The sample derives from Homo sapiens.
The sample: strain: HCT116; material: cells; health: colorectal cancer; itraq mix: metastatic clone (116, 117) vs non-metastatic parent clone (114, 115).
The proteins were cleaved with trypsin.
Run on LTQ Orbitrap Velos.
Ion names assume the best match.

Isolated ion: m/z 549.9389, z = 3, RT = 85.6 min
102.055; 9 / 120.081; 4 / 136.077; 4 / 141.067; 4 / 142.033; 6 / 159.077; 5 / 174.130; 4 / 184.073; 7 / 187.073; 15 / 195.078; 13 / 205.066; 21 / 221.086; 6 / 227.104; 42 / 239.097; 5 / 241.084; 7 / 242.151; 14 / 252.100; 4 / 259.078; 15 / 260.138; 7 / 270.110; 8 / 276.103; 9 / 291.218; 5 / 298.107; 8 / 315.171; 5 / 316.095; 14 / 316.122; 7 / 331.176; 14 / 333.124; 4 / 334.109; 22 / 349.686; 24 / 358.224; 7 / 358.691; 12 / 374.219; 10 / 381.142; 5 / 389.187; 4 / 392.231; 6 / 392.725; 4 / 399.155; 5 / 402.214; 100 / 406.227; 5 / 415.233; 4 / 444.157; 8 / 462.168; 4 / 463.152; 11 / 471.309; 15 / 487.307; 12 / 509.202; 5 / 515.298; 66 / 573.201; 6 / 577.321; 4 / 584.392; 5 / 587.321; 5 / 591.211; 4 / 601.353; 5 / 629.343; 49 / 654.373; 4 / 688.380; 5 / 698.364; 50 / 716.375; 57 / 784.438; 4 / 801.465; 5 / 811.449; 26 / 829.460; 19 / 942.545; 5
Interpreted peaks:
260.138 b1 +[+144.1021]-D
331.176 b2 +A
402.214 b3 +A
515.298 b4 +I
629.343 b5 +N
716.375 b6 +S
829.460 b7 +L
942.545 b8 +L
227.104 y2-18
698.364 b6-18
811.449 b7-18
374.219 a3
487.307 a4
688.380 a6
801.465 a7
159.077 internal GE-28
187.073 internal GE
205.066 internal M[+15.9949]G
242.151 internal LQ
276.103 internal QM[+15.9949]
315.171 internal INS
333.124 internal QM[+15.9949]G
334.109 internal M[+15.9949]GE
389.187 internal LQM[+15.9949]
462.168 internal QM[+15.9949]GE
463.152 internal M[+15.9949]GEE
102.055 immonium E
Candidate: [+144.1021]-DAAINSLLQM[+15.9949]GEEP (prob. 0.99)
Elemental formula: C66[13C]3H114N17[15N]O26S
Theoretical neutral mass: 1646.7943 Da
Share of listed intensity explained: 69%
Cleavages seen: 8 of 13
Protein match: Toll-interacting protein (TOLLIP, Q9H0E2)
Precursor neutral mass: 1646.795 Da
Stretches of unproven order: Q9-P14